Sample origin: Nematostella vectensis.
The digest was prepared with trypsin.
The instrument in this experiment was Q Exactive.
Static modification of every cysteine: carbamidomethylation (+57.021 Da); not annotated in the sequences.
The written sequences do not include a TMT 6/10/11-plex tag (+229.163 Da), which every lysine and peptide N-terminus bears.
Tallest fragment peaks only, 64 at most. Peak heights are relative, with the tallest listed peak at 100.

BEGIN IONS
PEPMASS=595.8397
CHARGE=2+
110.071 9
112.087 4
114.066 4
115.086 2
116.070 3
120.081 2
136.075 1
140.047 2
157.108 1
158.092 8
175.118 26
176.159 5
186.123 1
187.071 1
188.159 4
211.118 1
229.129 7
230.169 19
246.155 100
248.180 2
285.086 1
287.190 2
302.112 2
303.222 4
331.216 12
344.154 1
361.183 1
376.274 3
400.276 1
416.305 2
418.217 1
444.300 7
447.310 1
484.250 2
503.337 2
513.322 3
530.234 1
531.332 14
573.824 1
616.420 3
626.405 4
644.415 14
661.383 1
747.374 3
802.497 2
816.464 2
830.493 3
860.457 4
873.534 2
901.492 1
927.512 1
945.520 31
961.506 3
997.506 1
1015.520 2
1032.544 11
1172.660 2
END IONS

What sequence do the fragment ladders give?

With m/z 595.8397 and charge 2+, the precursor has a neutral mass of 1189.665 Da.

y ladder, starting at 19.018 for water plus a proton, read from the C-terminus:
y1 175.118: +156.100 = R
y2 246.155: +71.037 = A
y3 361.183: +115.028 = D
y(n) 747.374: +386.191 = residues not identified by this step
y(n) 860.457: +113.083 = L/I
Between the last y ion and the whole peptide (MH+): 330.22 = T with the terminal +229.16

b series (read from the N-terminus; start 1.007, a proton):
b1 331.216: +330.209 = T with the terminal +229.16
b2 444.300: +113.084 = L/I
b3 531.332: +87.032 = S
b4 644.415: +113.083 = L/I
b5 830.493: +186.078 = W
b6 945.520: +115.027 = D
From the last b ion to the whole peptide (MH+ - H2O): 227.14 = a gap that could be A + R, or L/I + N, or Q + V

The spectrum is assigned to TLSLWDAR, calculated mass 1189.666 Da. Telling L from I takes more than these masses.

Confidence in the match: almost certain, 99%
Ions assigned:
- 175.118: y1
- 246.155: y2
- 361.183: y3
- 747.374: y6
- 860.457: y7
- 331.216: b1
- 444.300: b2
- 531.332: b3
- 644.415: b4
- 830.493: b5
- 945.520: b6
- 157.108: y1-H2O
- 158.092: y1-NH3
- 229.129: y2-NH3
- 344.154: y3-NH3
- 530.234: y4-NH3
- 513.322: b3-H2O
- 626.405: b4-H2O
- 927.512: b6-H2O
- 303.222: a1
- 416.305: a2
- 503.337: a3
- 616.420: a4
- 802.497: a5
- 187.071: DA internal
- 302.112: WD internal
- 112.087: R-NH3 immonium
- 230.169: intact tag